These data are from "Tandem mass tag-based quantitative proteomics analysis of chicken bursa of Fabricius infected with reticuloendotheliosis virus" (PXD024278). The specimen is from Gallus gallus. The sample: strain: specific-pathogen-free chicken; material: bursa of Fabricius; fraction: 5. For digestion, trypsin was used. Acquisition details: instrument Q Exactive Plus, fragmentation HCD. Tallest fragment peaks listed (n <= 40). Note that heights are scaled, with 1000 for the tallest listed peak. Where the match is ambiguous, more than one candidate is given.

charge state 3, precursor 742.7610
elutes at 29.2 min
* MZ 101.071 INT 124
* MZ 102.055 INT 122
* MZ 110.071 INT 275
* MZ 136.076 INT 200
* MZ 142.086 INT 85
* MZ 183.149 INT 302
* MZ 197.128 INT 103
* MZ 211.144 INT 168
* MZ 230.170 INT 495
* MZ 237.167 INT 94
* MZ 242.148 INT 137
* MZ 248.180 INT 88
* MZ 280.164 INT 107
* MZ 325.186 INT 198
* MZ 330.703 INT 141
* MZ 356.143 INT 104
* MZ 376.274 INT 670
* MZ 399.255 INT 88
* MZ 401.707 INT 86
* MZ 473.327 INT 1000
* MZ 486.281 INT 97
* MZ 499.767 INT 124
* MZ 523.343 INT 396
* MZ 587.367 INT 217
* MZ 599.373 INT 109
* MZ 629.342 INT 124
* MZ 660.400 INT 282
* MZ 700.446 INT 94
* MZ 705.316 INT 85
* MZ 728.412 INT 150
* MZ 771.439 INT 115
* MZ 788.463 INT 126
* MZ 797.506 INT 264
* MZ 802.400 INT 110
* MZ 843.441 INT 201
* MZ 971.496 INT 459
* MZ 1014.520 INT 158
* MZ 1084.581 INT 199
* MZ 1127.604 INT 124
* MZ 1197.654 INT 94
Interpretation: [+229.1629]-QQLEDQILQLQHFK[+229.1629], probability 99%
Molecular formula: C95[13C]8H166N24[15N]2O28
Theoretical neutral mass: 2225.2574 Da
Bonds covered: 11 of 13
Source protein: PALM2-AKAP2 fusion (PALM2AKAP2, A0A8V0Y1U2)
Taxon: Gallus gallus
Precursor neutral mass: 2225.261 Da
Labelled peaks: 101.071 = imm Q, 102.055 = imm E, 110.071 = imm H, 230.170 = cleaved tag, 242.148 = int QL, 330.703 = y3²⁺, 376.274 = y1, 486.281 = b2, 523.343 = y2, 599.373 = b3, 660.400 = y3, 728.412 = b4, 771.439 = y4-NH3, 788.463 = y4, 843.441 = b5, 971.496 = b6, 1084.581 = b7, 1197.654 = b8